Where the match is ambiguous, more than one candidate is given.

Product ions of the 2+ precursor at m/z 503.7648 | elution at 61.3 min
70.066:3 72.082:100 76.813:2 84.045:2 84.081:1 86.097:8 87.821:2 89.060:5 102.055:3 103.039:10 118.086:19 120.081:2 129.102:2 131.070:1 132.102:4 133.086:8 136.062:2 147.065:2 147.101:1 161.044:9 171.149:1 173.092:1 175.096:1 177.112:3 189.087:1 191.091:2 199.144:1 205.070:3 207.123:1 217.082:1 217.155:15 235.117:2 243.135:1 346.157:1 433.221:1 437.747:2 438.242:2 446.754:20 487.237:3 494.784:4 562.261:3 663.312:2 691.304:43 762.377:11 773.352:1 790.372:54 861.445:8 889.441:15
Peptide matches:
* REFEEVVV: very high
Error: +1.9 ppm
Species: Homo sapiens
Measured neutral mass: 1005.515 Da
Residues the ladder does not order: R1-F3
Explained peaks: 72.082 imm(V), 84.045 imm(E-H2O), 102.055 imm(E), 118.086 y1, 120.081 imm(F), 199.144 y2-H2O, 217.155 y2, 346.157 b5++, 433.221 b3, 562.261 b4, 663.312 a5, 691.304 b5, 762.377 a6, 773.352 b6-NH3, 790.372 b6, 861.445 a7, 889.441 b7

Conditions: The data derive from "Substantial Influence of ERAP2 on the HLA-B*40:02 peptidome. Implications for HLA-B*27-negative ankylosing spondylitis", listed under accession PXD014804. The sample under study is from Homo sapiens. Sample conditions: strain: HMy2.C1R transfected with HLA-B*40:02; material: B lymphoblastoid cells; extract: HLA class I-bound peptides (W6/32 immunoaffinity, acid elution). Data were acquired on peptides that had not been treated with a protease. Instrument: Q Exactive; fragmentation: HCD.